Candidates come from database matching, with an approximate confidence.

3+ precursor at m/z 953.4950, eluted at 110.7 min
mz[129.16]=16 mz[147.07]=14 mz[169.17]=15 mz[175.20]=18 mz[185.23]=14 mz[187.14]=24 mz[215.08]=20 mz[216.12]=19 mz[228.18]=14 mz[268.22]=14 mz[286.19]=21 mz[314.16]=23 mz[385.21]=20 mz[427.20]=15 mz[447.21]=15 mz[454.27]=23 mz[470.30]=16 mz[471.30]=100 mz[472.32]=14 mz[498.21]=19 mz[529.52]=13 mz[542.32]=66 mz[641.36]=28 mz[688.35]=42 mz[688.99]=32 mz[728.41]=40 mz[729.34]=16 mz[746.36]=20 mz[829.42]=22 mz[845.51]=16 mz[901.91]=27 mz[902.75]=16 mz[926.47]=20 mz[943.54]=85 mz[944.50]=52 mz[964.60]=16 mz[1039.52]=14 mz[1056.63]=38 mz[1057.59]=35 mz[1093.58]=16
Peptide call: APTDLSLM[Oxidation]VLGNM[Oxidation]VTNLINTSVAPAQR (prob. 99%)
Formula: C121H208N34O41S2; Calculated monoisotopic mass: 2857.4678 Da; Error: -1.6 ppm; Cleavages seen: 12 of 26; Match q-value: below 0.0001; Precursor neutral mass: 2857.463 Da; Stretches of unproven order: A1-P2, T3-D4, S6-M13, V14-L17, P24-Q26
Peak assignments: 175.20: y(1); 471.30: y(4); 542.32: y(5); 641.36: y(6); 728.41: y(7); 829.42: y(8); 943.54: y(9); 1056.63: y(10); 169.17: b(2); 385.21: b(4); 498.21: b(5); 688.35: b(13)^2; 286.19: y(2)-17; 454.27: y(4)-17; 470.30: a(5); 845.51: b(8) or b(16)^2; 901.91: b(17)^2 or y(17)^2; 926.47: b(9)-18 or y(9)-17; 1039.52: b(10)-18 or y(10)-17; 472.32: y(4) M+1; 729.34: y(7) M+1

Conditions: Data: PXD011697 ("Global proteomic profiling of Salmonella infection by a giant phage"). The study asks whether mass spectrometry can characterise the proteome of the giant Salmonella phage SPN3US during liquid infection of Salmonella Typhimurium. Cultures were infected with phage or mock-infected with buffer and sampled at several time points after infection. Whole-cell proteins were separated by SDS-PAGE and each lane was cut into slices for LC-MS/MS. Digestion: trypsin. Instrument of acquisition: Orbitrap Fusion Lumos. Fragment masses are of low resolution, good to about 0.5 m/z.